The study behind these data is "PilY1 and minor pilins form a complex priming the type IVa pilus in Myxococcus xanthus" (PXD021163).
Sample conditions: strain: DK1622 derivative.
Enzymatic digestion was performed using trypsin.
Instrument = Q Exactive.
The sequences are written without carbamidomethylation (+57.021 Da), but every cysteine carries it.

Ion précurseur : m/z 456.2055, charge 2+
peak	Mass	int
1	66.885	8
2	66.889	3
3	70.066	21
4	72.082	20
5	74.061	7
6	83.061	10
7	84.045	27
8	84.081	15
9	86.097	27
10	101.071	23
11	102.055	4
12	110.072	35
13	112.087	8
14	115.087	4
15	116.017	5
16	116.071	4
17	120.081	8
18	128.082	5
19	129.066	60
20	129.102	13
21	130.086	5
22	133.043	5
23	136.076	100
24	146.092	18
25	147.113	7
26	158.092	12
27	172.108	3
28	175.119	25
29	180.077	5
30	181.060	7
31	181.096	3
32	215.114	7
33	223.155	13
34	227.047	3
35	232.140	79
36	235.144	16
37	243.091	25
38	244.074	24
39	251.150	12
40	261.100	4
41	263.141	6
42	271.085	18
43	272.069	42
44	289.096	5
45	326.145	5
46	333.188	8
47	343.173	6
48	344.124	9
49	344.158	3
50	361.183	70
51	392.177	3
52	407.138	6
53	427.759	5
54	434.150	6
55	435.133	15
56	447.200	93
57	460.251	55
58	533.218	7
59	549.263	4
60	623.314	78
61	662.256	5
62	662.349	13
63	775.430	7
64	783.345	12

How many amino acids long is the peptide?
It contains 7 residues.

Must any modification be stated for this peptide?
None to report.

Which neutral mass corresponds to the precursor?
In daltons, 910.396, from (m/z − 1.00728) × 2.

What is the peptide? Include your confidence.
QCYVEGR
Certainty: 99%

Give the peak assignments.
175.119 y1, 232.140 y2, 361.183 y3, 460.251 y4, 623.314 y5, 783.345 y6, 392.177 y6(2+), 289.096 b2, 158.092 y1-17, 215.114 y2-17, 343.173 y3-18, 344.158 y3-17, 271.085 b2-18, 272.069 b2-17, 434.150 b3-18, 435.133 b3-17, 533.218 b4-18, 662.256 b5-18, 101.071 a1, 261.100 a2, 447.200 parent-18(2+), 235.144 internal YV-28, 263.141 internal YV, 72.082 imm. V, 84.045 imm. E-18, 102.055 imm. E, 112.087 imm. R-17, 133.043 imm. C(cam), 136.076 imm. Y

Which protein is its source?
Single-stranded DNA-binding protein (ssb, Q1DDE2), residues 75 to 81.

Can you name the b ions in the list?
b2.

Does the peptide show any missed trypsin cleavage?
Zero missed sites.